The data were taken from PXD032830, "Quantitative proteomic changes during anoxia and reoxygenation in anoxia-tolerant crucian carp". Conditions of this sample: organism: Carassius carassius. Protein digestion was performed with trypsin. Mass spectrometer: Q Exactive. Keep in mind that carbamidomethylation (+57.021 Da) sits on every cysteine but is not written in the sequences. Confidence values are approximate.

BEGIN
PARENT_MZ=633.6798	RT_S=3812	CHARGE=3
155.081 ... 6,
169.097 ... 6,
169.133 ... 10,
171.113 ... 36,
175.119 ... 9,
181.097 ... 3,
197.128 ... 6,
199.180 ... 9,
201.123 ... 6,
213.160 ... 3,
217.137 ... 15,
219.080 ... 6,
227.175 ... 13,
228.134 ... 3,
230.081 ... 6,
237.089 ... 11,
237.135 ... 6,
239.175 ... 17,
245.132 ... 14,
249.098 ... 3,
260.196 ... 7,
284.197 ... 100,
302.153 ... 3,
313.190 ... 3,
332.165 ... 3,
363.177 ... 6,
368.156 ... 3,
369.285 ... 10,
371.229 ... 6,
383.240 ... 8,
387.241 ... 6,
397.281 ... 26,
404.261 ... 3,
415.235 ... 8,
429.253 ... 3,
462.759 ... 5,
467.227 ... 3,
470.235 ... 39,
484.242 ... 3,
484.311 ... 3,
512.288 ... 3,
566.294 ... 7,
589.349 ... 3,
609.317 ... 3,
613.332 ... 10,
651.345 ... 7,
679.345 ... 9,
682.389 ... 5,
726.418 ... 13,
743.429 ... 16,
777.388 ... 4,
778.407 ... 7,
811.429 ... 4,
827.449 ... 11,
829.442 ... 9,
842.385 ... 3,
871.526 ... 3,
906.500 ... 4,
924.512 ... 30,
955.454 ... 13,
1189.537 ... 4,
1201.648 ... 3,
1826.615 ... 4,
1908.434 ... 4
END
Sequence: KELLTNEFPTLTEHVK
Posterior probability: 0.99
Alternative assignments: none
Modifications: none | Share of listed intensity explained: 17% | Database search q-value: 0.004 | Termini: one end was not made by the enzyme
Labelled peaks: 383.240 is y3 +HVK, 512.288 is y4 +E, 613.332 is y5 +T, 726.418 is y6 +L, 827.449 is y7 +T, 924.512 is y8 +P, 462.759 is y8(2+), 371.229 is b3 +KEL, 484.311 is b4 +L, 906.500 is y8-H2O, 682.389 is b6-NH3, 811.429 is b7-NH3